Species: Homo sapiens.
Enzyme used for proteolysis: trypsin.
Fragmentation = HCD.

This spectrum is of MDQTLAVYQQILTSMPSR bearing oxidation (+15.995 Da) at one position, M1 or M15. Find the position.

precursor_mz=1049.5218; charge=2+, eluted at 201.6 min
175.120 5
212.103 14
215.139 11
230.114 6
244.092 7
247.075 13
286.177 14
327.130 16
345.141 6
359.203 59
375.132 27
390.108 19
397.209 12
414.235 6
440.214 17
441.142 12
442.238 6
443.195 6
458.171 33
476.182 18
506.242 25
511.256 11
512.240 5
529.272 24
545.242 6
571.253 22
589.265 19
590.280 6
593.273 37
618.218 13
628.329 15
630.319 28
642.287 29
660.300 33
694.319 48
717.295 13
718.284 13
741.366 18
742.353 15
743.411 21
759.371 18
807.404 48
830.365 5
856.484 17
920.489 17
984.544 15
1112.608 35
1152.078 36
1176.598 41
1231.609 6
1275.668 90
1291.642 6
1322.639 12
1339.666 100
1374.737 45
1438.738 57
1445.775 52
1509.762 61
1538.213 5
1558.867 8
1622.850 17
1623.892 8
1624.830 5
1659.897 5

The peptide is MDQTLAVYQQILTSM[Oxidation]PSR; the site is M15. The ion evidence from y11 at 1339.666, y12 at 1438.738 and y13 at 1509.762 matches a modified M15 and not a modification on M1.

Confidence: 99%
Marked peaks:
175.12 → y1
359.20 → y3
506.24 → y4
593.27 → y5
694.32 → y6
807.40 → y7
920.49 → y8
1176.60 → y10
1339.67 → y11
1438.74 → y12
1509.76 → y13
1622.85 → y14
247.08 → b2
375.13 → b3
476.18 → b4
589.27 → b5
660.30 → b6
759.37 → b7
1291.64 → b11
442.24 → y4-CH4SO
529.27 → y5-CH4SO
630.32 → y6-CH4SO
856.48 → y8-CH4SO
984.54 → y9-CH4SO
1112.61 → y10-CH4SO
1275.67 → y11-CH4SO
1322.64 → y11-NH3
1374.74 → y12-CH4SO
1445.78 → y13-CH4SO
1558.87 → y14-CH4SO
1659.90 → y15-CH4SO
458.17 → b4-H2O
571.25 → b5-H2O
642.29 → b6-H2O
741.37 → b7-H2O
742.35 → b7-NH3
212.10 → QT-H2O internal
215.14 → TL internal
230.11 → QT internal
244.09 → DQ internal
286.18 → TLA internal
327.13 → DQT-H2O internal
345.14 → DQT internal
414.24 → QTLA internal